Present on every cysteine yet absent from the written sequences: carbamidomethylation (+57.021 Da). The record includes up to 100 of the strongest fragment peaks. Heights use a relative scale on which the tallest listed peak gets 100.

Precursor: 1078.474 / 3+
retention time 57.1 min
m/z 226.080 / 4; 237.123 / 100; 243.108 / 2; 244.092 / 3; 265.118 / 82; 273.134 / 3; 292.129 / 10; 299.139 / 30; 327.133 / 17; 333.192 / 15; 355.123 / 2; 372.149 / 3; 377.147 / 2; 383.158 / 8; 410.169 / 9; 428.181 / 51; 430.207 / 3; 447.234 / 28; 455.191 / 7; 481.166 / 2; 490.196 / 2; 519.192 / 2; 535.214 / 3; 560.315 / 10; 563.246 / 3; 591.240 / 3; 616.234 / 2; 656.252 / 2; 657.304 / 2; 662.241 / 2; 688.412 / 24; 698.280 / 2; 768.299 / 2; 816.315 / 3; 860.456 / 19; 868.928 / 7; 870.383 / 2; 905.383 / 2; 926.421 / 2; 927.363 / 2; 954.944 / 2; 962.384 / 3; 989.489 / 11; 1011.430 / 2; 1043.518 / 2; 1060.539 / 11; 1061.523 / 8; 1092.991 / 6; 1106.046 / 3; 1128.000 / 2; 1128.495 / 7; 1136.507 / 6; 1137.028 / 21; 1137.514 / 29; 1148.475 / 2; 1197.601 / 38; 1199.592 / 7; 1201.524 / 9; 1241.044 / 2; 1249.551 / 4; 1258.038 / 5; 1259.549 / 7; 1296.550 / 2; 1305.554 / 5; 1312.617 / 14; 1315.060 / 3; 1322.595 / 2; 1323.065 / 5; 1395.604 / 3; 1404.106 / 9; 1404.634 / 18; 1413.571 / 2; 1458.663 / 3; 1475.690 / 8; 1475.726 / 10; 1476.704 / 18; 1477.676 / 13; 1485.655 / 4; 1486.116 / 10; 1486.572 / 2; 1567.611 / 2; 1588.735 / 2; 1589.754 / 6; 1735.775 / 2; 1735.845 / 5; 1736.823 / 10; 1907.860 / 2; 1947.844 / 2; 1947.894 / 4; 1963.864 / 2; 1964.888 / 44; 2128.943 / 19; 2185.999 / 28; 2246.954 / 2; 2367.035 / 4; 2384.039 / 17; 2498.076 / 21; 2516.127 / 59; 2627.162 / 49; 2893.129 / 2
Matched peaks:
333.192: y2
447.234: y3
560.315: y4
688.412: y5
860.456: y7
989.489: y8
1060.539: y9
1197.601: y10
1312.617: y11
1475.690: y12
1588.735: y13
1735.845: y14
1907.860: y16
1964.888: y17
1092.991: y19++
1136.507: y20++
1258.038: y22++
265.118: b2
428.181: b3
591.240: b4
962.384: b7
430.207: y3-NH3
1043.518: y9-NH3
1458.663: y12-NH3
1947.894: y17-NH3
1128.000: y20-NH3++
2384.039: y21-NH3
2498.076: y22-NH3
1249.551: y22-NH3++
410.169: b3-H2O
816.315: b6-NH3
237.123: a2
563.246: a4
226.080: NE-H2O internal
243.108: QN internal
244.092: NE internal
292.129: YQ internal
299.139: YY-CO internal
327.133: YY internal
372.149: QNE internal
455.191: YYQ internal
490.196: YYY internal
535.214: YQNE internal
Best hit: TYYYQNESGYGGDFIYDHAEGDKINWK
Estimated probability: 99%
Mods: none
Calculated mass: 3232.4050 Da
Explained intensity: 59%
Cleavages seen: 20 of 26
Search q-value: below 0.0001
From protein: Nucleosome assembly protein (SMACR_04506, A0A8S9A309)
Protein's organism: Sordaria macrospora
Precursor neutral mass: 3232.400 Da

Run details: Organism(s): Sordaria macrospora. Conditions of this sample: strain: R19027 (wild type); genotype: wild type; genome: PRJNA391581; material: mycelium; time: 7 days; medium: BMM liquid medium; method: trypsin digestion, pH 8. The protease here was trypsin.